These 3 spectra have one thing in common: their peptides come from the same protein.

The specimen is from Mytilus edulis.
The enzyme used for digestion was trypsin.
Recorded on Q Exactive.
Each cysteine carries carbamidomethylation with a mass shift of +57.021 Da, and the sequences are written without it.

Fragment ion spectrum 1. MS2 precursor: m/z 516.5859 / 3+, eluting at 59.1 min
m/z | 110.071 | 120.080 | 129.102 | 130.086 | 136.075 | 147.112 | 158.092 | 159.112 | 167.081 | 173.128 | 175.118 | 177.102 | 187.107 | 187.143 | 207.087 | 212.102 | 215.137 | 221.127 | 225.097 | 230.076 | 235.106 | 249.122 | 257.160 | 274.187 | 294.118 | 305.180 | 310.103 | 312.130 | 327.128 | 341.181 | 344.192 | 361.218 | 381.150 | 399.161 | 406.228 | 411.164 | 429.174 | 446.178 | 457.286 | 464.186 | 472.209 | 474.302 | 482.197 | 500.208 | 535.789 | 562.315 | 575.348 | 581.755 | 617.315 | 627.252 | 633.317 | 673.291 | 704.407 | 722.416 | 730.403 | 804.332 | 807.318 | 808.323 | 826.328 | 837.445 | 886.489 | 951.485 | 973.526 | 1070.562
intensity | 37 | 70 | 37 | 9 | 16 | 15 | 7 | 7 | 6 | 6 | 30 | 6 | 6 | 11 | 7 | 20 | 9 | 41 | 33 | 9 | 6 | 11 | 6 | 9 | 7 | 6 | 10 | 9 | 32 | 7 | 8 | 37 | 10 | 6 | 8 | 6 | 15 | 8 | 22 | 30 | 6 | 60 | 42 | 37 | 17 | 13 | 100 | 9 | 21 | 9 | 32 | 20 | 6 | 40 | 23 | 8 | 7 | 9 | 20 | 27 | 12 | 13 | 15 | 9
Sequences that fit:
* HSSSTPNDFTLSVR, secure
What each peak is: {"imm H": 110.071, "imm F": 120.080, "y1-NH3": 158.092, "int. SV-CO": 159.112, "y1": 175.118, "int. SV": 187.107, "int. TL-CO": 187.143, "b2-H2O": 207.087, "int. PN": 212.102, "int. TL": 215.137, "int. FT-CO": 221.127, "b2": 225.097, "int. ND": 230.076, "int. FT": 249.122, "y2-NH3": 257.160, "y2": 274.187, "b3-H2O": 294.118, "b3": 312.130, "int. PND": 327.128, "y3-NH3": 344.192, "y3": 361.218, "b4-H2O": 381.150, "b4": 399.161, "y4": 474.302, "b5-H2O": 482.197, "b5": 500.208, "y5": 575.348, "y6-H2O": 704.407, "y6": 722.416, "b8-H2O": 808.323, "b8": 826.328, "y7": 837.445, "y8": 951.485}

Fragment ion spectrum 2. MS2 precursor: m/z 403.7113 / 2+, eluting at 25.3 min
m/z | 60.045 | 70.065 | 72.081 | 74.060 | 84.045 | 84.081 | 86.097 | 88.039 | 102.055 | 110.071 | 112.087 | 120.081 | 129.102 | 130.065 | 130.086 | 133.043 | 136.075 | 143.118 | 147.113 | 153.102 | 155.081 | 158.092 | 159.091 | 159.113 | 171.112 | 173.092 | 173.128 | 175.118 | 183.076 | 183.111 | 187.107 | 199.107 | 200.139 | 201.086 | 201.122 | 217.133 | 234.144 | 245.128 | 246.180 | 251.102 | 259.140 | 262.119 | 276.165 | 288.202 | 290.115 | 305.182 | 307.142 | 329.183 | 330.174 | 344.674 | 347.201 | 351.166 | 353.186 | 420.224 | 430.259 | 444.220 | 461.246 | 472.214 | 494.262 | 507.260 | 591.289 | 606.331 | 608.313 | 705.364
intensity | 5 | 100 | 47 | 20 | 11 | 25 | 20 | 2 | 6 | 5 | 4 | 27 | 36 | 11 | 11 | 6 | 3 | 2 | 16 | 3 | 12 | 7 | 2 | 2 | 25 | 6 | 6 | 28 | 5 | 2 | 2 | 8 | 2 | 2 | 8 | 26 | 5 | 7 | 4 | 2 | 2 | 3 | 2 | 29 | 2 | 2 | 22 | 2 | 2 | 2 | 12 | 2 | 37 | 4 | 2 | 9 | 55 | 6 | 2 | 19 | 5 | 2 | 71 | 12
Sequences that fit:
* TPFNATR, secure
What each peak is: {"imm P": 70.065, "a1": 74.060, "imm R-NH3": 112.087, "imm F": 120.081, "int. AT-H2O": 155.081, "y1-NH3": 158.092, "a2": 171.112, "int. AT": 173.092, "y1": 175.118, "b2": 199.107, "int. PF-CO": 217.133, "int. PF": 245.128, "y2-NH3": 259.140, "int. FN": 262.119, "y2": 276.165, "y3-NH3": 330.174, "y6-NH3^2": 344.674, "y3": 347.201, "y6^2": 353.186, "y4-NH3": 444.220, "y4": 461.246, "y5-NH3": 591.289, "y5": 608.313, "y6": 705.364}

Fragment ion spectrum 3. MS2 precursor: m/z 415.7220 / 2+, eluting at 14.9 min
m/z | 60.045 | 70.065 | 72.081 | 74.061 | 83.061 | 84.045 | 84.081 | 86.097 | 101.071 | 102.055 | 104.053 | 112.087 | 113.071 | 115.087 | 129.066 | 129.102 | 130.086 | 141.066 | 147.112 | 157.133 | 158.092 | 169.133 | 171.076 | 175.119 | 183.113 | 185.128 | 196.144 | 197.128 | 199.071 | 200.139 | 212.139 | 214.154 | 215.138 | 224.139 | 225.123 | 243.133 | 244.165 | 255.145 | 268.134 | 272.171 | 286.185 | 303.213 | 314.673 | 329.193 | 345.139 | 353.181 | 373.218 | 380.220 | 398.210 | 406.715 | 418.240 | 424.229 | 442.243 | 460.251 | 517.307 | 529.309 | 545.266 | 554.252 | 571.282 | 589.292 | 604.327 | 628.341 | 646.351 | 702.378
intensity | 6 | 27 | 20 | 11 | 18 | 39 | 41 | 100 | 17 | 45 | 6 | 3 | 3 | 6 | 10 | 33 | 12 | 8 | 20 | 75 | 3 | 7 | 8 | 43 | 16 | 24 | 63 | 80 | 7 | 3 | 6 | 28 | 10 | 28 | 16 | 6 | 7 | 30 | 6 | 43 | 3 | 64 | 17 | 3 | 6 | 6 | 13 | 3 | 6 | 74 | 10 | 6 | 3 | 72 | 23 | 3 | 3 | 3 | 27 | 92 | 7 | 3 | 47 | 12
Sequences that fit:
* QLESTPR, secure
What each peak is: {"imm S": 60.045, "imm P": 70.065, "imm T": 74.061, "imm E-H2O": 84.045, "imm L/I": 86.097, "a1": 101.071, "imm E": 102.055, "imm R-NH3": 112.087, "y1-NH3": 158.092, "y1": 175.119, "a2": 214.154, "int. LE-CO": 215.138, "b2-H2O": 224.139, "b2-NH3": 225.123, "int. LE": 243.133, "y2-NH3": 255.145, "y2": 272.171, "b3-H2O": 353.181, "y3": 373.218, "p-H2O^2": 406.715, "y4-H2O": 442.243, "y4": 460.251, "y5-H2O": 571.282, "y5": 589.292, "y6": 702.378}

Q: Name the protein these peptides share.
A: Tyrosine-protein phosphatase non-receptor type (MEDL_4107, A0A8S3PZ24).

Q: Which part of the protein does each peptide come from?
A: HSSSTPNDFTLSVR (55-68), TPFNATR (228-234), QLESTPR (469-475).

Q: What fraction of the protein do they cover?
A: They account for 28 of the protein's 660 residues (4%).